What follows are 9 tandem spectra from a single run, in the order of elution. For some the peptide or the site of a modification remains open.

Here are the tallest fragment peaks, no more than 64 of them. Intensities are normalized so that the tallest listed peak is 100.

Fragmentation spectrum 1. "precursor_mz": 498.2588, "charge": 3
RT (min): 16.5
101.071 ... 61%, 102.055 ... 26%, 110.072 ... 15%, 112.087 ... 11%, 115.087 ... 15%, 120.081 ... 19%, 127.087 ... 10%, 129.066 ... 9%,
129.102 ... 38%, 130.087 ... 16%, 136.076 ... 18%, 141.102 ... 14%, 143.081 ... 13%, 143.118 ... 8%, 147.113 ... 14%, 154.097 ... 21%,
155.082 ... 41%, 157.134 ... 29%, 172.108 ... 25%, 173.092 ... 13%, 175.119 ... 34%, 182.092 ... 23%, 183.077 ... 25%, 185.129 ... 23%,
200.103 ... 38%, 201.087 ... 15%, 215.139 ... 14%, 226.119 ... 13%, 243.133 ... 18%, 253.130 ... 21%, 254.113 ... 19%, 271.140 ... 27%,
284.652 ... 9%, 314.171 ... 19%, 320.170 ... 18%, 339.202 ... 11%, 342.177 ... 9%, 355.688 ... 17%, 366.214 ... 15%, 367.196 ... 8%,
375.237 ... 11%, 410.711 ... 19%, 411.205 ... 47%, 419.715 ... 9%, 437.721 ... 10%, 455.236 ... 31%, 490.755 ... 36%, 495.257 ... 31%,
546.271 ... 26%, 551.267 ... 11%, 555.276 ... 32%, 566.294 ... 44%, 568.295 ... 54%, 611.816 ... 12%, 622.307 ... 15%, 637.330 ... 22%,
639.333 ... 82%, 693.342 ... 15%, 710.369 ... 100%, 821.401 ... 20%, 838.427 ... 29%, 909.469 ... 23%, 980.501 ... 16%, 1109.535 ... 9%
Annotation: 710.369 is y6, 639.333 is y5, 101.071 is a1, 568.295 is y4, 411.205 is y7-NH3++, 566.294 is b6-H2O, 200.103 is b2, 490.755 is y9++, 175.119 is y1, 555.276 is y10++, 455.236 is y8++, 495.257 is b5-H2O, 838.427 is y7, 157.134 is int. AL-CO, 271.140 is b3, 102.055 is imm E, 546.271 is y10-H2O++, 172.108 is a2, 183.077 is b2-NH3, 909.469 is y8, 182.092 is b2-H2O, 185.129 is int. AL, 637.330 is b7-H2O, 253.130 is b3-H2O, 821.401 is y7-NH3, 314.171 is int. ALE, 254.113 is b3-NH3, 243.133 is int. LE, 320.170 is y5++, 355.688 is y6++, 980.501 is y9, 201.087 is int. EA, 110.072 is imm H, 622.307 is y5-NH3, 366.214 is b4-H2O, 693.342 is y6-NH3, 115.087 is int. AA-CO, 215.139 is int. LE-CO, 143.081 is int. AA, 173.092 is int. EA-CO, 611.816 is y11++, 112.087 is imm R-NH3, 551.267 is y4-NH3, 419.715 is y7++, 284.652 is y4++, 1109.535 is y10, 342.177 is int. AAQA, 367.196 is b4-NH3
Candidate peptides:
  QAALEAAQAAAQH[Carbamidomethyl]R - 70%

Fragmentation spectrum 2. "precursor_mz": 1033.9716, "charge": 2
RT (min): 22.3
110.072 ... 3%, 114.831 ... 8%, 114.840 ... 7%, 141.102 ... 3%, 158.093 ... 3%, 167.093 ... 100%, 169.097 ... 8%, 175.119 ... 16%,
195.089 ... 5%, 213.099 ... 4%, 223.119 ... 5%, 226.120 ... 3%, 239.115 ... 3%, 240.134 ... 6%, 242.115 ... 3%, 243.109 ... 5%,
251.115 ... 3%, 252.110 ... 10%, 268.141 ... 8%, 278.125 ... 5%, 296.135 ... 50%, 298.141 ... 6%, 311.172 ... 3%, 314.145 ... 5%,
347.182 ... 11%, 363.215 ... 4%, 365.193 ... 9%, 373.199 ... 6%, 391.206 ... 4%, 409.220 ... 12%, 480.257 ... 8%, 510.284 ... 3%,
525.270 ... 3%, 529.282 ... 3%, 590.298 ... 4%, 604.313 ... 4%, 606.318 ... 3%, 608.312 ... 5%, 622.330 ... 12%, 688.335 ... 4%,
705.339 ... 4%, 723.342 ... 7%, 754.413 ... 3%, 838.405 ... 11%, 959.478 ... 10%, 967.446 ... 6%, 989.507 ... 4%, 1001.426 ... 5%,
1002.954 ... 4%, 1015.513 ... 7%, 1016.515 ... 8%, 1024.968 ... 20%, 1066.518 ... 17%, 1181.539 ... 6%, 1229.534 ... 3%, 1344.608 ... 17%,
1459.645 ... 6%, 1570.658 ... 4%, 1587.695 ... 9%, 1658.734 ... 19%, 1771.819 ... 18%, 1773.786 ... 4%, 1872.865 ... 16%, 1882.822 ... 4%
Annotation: 167.093 is a1, 296.135 is b2, 1024.968 is precursor-H2O++, 1658.734 is b15, 1771.819 is y16, 1344.608 is y12, 1066.518 is y10, 175.119 is y1, 1872.865 is y17, 409.220 is b3, 622.330 is y6, 838.405 is y8, 1587.695 is y14, 268.141 is a2, 480.257 is b4, 723.342 is b6, 1181.539 is y11, 1459.645 is y13, 967.446 is y9, 195.089 is b1, 278.125 is b2-H2O, 608.312 is b5, 1001.426 is b8, 391.206 is b3-H2O, 705.339 is b6-H2O, 1570.658 is y14-NH3, 590.298 is b5-H2O, 110.072 is imm H, 158.093 is y1-NH3, 1229.534 is b10
Candidate peptides:
  [Carbamidomethyl]-HTIAQDYDVESEGGVAYR - 55%
  H[Carbamidomethyl]TIAQDYDVESEGGVAYR - 35%

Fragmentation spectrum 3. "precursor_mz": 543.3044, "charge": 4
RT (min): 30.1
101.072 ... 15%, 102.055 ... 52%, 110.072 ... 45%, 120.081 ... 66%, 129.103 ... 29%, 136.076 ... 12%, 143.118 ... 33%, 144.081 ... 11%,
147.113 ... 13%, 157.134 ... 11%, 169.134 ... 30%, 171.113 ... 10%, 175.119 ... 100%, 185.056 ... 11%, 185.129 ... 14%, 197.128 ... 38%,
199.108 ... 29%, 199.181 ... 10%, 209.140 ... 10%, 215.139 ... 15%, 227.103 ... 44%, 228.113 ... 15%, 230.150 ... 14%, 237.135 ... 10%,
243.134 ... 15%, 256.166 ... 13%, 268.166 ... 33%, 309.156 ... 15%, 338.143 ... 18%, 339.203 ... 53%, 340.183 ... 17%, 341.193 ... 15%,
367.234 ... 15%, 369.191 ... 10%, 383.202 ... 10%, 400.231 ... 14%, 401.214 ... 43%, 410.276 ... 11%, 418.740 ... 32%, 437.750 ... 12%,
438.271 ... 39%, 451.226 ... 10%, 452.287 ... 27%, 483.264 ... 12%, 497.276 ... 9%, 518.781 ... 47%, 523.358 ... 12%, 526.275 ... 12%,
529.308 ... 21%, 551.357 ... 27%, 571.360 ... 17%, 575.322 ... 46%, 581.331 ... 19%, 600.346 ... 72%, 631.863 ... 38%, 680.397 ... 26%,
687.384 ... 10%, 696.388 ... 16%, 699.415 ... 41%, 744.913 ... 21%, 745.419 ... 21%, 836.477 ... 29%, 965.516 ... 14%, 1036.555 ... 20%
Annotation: 175.119 is y1, 600.346 is y5, 339.203 is int. PVAA, 102.055 is imm E, 518.781 is y9++, 575.322 is y10++, 110.072 is imm H, 227.103 is int. EP, 401.214 is y3, 699.415 is y6, 438.271 is b5, 197.128 is b2, 631.863 is y11++, 268.166 is int. PVA, 143.118 is int. VA-CO, 418.740 is y7++, 169.134 is a2, 199.108 is int. EP-CO, 836.477 is y7, 452.287 is int. PVAAI, 551.357 is b6, 680.397 is b7, 745.419 is y13++ iso1, 529.308 is y4, 744.913 is y13++, 1036.555 is y9, 581.331 is int. PVAAIE, 338.143 is int. AEH, 696.388 is y12++, 367.234 is b4, 215.139 is int. IE-CO, 243.134 is int. IE, 185.129 is int. AI, 965.516 is y8, 256.166 is int. AAI, 483.264 is y8++, 523.358 is a6, 410.276 is a5, 157.134 is int. AI-CO, 209.140 is int. HV-CO, 237.135 is int. HV, 383.202 is y3-H2O, 687.384 is y12-H2O++, 171.113 is int. VA
Candidate peptides:
  VPVAAIEPELLAEHVAKPER picked at isotope +2 - 90%
Calculated mass: 2167.2001 Da; Intensity explained: 79%; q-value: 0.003; Order taken from the database: V1-P2, V3-A4, P18-E19

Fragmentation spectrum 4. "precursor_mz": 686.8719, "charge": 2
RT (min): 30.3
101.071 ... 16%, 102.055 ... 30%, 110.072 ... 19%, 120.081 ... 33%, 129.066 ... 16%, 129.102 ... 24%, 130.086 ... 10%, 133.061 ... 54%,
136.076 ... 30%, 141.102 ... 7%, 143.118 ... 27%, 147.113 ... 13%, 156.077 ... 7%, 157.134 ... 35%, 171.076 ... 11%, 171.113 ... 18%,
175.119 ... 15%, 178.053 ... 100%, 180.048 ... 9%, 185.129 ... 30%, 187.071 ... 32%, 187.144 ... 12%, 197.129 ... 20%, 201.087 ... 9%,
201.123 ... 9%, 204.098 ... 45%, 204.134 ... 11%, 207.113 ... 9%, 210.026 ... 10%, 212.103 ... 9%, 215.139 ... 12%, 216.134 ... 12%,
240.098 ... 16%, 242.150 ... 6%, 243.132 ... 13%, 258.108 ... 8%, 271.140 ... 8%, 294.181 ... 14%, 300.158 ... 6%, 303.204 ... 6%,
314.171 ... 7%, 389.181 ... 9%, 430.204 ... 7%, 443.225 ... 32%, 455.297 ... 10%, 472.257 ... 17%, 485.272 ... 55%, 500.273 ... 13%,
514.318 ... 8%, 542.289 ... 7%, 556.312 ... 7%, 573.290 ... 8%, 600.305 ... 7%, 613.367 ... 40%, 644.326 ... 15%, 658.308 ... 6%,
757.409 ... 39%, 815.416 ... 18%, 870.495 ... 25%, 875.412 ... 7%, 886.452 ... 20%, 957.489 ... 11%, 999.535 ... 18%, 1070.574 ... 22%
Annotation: 133.061 is y1, 204.098 is y2, 757.409 is b7, 157.134 is a2, 187.071 is y2-NH3, 102.055 is imm E, 185.129 is b2, 870.495 is b8, 1070.574 is b10, 999.535 is b9, 644.326 is b6, 500.273 is b9++, 542.289 is y10-H2O++, 314.171 is int. LEA, 300.158 is int. EAV, 242.150 is int. AVA
Candidate peptides:
  AISKEDILEAVAN - 99%
Calculated mass: 1371.7246 Da; Intensity explained: 33%; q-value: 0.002; Cleavage: one end was not made by the enzyme; Order taken from the database: A1-I2, S3-D6

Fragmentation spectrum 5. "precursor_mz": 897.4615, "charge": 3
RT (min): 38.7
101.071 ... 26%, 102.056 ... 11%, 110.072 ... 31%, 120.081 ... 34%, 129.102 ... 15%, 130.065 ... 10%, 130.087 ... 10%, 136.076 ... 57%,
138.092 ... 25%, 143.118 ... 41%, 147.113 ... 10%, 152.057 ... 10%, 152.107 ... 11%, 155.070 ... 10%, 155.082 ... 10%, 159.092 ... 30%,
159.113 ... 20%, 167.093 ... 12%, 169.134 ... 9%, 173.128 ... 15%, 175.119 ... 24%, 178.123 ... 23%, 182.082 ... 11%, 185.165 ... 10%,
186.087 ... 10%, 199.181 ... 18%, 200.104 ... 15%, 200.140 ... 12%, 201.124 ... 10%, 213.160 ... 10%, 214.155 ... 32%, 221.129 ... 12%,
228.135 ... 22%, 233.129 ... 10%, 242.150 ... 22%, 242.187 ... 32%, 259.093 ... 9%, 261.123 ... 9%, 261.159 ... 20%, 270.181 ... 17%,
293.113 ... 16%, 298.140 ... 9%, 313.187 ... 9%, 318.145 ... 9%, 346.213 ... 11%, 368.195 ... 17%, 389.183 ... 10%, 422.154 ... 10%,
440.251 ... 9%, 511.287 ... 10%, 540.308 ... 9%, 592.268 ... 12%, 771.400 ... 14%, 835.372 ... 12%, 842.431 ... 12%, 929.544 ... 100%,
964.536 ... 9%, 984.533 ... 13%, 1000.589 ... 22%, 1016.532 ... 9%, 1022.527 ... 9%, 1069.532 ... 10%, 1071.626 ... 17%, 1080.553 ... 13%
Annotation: 929.544 is y9, 136.076 is imm Y, 143.118 is a1, 242.187 is a2, 101.071 is imm Q, 175.119 is y1, 1000.589 is y10, 1071.626 is y11, 270.181 is b2, 771.400 is b7, 842.431 is b8, 102.056 is imm E, 422.154 is int. EYE, 511.287 is b5-H2O, 440.251 is b4-H2O
Candidate peptides:
  [Carbamidomethyl]-IVSTANQANLEYEEAAPSLTSGLVR - 35%

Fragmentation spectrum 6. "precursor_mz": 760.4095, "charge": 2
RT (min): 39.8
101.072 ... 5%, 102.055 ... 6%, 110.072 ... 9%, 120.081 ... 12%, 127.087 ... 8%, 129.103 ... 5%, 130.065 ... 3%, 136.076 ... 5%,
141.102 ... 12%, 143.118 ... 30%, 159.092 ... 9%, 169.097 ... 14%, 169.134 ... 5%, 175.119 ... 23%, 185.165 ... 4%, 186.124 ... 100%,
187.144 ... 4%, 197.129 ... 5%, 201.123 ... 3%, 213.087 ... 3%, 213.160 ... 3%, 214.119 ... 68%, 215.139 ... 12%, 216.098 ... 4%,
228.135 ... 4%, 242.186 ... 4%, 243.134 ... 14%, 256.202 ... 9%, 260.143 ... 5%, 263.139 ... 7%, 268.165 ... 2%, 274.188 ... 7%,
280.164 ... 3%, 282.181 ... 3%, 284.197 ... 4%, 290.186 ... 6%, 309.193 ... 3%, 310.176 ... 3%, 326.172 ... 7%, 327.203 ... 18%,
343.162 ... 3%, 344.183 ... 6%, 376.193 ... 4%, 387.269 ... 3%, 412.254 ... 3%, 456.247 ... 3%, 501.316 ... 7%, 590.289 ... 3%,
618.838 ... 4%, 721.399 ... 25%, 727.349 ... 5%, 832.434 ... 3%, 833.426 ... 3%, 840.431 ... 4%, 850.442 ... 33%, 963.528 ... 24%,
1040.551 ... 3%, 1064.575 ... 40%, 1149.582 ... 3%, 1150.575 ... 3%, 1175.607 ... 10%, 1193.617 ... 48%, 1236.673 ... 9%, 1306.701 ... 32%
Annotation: nothing assigned
Candidate peptides: unidentified

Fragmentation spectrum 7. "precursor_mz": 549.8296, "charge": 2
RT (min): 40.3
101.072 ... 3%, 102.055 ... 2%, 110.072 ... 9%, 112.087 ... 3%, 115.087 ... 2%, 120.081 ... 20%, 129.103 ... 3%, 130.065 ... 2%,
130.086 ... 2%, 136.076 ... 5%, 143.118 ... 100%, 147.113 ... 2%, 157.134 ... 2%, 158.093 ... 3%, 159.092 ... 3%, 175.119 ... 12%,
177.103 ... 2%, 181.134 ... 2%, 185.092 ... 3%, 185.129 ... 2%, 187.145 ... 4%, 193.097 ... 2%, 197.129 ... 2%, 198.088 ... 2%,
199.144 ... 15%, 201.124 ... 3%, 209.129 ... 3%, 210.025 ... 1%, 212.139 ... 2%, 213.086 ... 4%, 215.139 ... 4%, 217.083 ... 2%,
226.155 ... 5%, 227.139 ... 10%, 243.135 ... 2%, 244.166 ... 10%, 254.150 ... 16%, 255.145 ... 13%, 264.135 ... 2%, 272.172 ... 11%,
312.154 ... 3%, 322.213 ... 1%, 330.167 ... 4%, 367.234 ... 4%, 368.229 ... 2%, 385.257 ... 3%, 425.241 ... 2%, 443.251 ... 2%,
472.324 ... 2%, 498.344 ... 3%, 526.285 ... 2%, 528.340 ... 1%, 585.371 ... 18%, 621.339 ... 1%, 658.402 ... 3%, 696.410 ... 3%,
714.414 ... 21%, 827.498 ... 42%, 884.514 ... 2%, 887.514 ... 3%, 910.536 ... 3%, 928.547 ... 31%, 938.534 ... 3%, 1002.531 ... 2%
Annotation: 143.118 is a1, 827.498 is b7, 928.547 is y8, 585.371 is y5, 254.150 is b2-H2O, 255.145 is y2-NH3, 175.119 is y1, 272.172 is y2, 244.166 is a2, 330.167 is int. LES, 215.139 is int. TL, 367.234 is b3-H2O, 187.145 is int. TL-CO, 498.344 is y4, 385.257 is y3, 910.536 is y8-H2O, 312.154 is int. LES-H2O, 158.093 is y1-NH3, 201.124 is int. SL, 696.410 is y6-H2O, 112.087 is imm R-NH3, 368.229 is y3-NH3, 102.055 is imm E, 243.135 is int. LE, 197.129 is int. TL-H2O, 443.251 is int. LESL, 217.083 is int. ES
Candidate peptides:
  [Carbamidomethyl]-ITLESLLPR - 75%

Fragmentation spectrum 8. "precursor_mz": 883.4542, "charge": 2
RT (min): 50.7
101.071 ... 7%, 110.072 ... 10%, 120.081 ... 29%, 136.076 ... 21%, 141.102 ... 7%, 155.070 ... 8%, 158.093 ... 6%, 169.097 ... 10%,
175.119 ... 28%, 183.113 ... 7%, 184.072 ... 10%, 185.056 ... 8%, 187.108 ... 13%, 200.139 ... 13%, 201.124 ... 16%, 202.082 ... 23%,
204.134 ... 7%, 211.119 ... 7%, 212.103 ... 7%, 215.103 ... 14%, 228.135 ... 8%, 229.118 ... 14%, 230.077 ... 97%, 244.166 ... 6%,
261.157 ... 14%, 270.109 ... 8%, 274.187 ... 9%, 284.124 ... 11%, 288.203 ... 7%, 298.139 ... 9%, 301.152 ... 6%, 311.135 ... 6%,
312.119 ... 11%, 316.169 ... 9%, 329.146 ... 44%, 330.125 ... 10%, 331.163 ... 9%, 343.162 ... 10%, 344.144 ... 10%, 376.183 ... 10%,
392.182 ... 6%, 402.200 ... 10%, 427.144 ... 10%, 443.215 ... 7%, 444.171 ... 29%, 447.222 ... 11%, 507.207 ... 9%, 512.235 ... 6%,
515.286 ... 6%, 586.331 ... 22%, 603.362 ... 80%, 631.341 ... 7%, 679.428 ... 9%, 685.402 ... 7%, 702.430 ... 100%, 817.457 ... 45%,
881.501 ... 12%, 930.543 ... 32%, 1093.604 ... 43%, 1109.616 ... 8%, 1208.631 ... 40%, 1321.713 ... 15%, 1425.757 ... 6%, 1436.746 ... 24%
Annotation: 702.430 is y6, 230.077 is b2, 603.362 is y5, 817.457 is y7, 329.146 is b3, 1093.604 is y9, 1208.631 is y10, 930.543 is y8, 444.171 is b4, 120.081 is imm F, 175.119 is y1, 1436.746 is y12, 202.082 is a2, 586.331 is y5-NH3, 136.076 is imm Y, 201.124 is int. DL-CO, 1321.713 is y11, 229.118 is int. DL, 215.103 is int. DV, 187.108 is int. DV-CO, 312.119 is b3-NH3, 344.144 is int. DLD, 169.097 is int. PA, 427.144 is b4-NH3, 507.207 is int. DLDY, 141.102 is int. PA-CO, 443.215 is int. DVDL, 288.203 is y2, 685.402 is y6-NH3, 392.182 is int. LDY, 158.093 is y1-NH3, 301.152 is a3, 311.135 is b3-H2O
Candidate peptides:
  NDVDLDYLDVPAFLR picked at isotope +1 - 90%
Calculated mass: 1763.8730 Da; Intensity explained: 75%; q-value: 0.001; Order taken from the database: N1-D2, P11-F13

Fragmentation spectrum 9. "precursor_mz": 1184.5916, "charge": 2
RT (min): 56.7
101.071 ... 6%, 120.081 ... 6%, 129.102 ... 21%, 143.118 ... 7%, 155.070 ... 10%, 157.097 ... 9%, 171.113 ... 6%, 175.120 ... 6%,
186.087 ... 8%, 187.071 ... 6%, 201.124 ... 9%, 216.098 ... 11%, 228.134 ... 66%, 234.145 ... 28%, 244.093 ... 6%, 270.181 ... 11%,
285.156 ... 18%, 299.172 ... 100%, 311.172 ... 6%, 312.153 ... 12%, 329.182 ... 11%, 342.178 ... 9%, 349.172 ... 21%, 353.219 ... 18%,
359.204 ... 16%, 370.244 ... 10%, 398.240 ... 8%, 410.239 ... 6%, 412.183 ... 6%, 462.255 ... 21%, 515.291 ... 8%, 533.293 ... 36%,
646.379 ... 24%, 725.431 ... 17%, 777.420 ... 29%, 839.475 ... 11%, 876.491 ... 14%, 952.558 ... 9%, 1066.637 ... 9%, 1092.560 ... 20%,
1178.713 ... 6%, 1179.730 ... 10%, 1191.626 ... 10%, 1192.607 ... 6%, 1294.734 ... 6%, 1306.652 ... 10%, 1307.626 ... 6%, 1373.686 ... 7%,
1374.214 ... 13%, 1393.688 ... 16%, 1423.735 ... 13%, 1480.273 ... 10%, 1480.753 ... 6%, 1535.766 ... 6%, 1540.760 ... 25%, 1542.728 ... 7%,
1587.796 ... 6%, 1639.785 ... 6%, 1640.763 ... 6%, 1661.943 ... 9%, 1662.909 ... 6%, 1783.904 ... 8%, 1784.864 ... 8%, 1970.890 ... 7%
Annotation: 299.172 is b3, 228.134 is b2, 533.293 is y5, 777.420 is y7, 234.145 is y2, 1540.760 is y14, 646.379 is y6, 349.172 is y3, 129.102 is y1-H2O, 462.255 is y4, 1092.560 is y10, 285.156 is int. NAV, 1393.688 is y13, 876.491 is y8, 1191.626 is y11, 1306.652 is y12, 370.244 is a4, 342.178 is int. NAVG, 157.097 is int. VG, 186.087 is int. NA, 398.240 is b4, 143.118 is int. AV-CO, 187.071 is int. GE, 120.081 is imm F, 244.093 is int. GEG, 171.113 is int. AV
Candidate peptides:
  INAVGEGSVFSDVSEVMLALDSK picked at isotope +1 - 99%
Calculated mass: 2366.1675 Da; Intensity explained: 62%; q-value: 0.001; Order taken from the database: I1-N2, G5-V9, S14-E15, S22-K23

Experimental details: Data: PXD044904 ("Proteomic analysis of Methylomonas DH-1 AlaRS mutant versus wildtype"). The sample analysed here came from Methylomonas sp. Cell lysate proteins (100 µg) in TEAB reduced with DTT, alkylated with IAA, trypsin-digested, desalted on Oasis HLB; nanoLC on PepMap C18 50 cm, 130 min gradient; Q Exactive Plus positive mode, data-dependent top 12. Protein digestion was performed with trypsin. Mass spectrometer Q Exactive Plus, fragmentation HCD.